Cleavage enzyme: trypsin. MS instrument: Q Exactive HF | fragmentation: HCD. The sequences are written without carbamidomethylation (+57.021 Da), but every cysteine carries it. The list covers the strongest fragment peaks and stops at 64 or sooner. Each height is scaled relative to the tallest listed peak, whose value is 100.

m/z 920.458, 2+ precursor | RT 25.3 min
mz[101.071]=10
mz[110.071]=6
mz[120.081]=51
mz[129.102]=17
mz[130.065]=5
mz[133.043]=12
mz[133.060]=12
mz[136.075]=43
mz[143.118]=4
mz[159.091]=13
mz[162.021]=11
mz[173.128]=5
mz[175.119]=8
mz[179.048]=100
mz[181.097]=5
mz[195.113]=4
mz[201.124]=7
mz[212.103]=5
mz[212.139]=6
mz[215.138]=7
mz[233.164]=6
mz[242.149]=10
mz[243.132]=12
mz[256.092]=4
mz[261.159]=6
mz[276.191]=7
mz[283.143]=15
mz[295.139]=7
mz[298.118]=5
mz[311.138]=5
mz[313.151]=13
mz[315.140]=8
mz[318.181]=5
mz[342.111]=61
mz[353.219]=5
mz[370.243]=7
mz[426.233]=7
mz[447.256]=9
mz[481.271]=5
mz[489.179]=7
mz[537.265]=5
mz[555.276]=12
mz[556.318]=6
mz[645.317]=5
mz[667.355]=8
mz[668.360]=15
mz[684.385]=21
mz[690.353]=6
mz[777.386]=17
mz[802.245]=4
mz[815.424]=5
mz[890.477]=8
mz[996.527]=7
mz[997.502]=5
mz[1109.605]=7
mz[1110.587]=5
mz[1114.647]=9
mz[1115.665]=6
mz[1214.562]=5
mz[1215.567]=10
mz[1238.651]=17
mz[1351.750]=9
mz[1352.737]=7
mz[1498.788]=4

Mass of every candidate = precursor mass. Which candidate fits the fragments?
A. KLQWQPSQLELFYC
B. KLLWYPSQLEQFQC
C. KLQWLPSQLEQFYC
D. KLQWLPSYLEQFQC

A
b and y ion matches: 10 for A, 1 for B, 7 for C and 3 for D.

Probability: 0.99
Labelled peaks:
- y1, 179.048
- y2, 342.111
- y3, 489.179
- b3, 370.243
- b4, 556.318
- b5, 684.385
- b8, 996.527
- b9, 1109.605
- b10, 1238.651
- b12, 1498.788
- b3-NH3, 353.219
- b5-NH3, 667.355
- internal LE-CO, 215.138
- internal LF-CO, 233.164
- internal LQ, 242.149
- internal LE, 243.132
- internal LF, 261.159
- internal FY-CO, 283.143
- internal QPS-H2O, 295.139
- internal FY, 311.138
- internal QPS, 313.151
- internal PSQL, 426.233
- internal PSQLE, 555.276
- internal PSQLEL, 668.360
- immonium Q, 101.071
- immonium F, 120.081
- immonium C(cam), 133.043
- immonium Y, 136.075
- immonium W, 159.091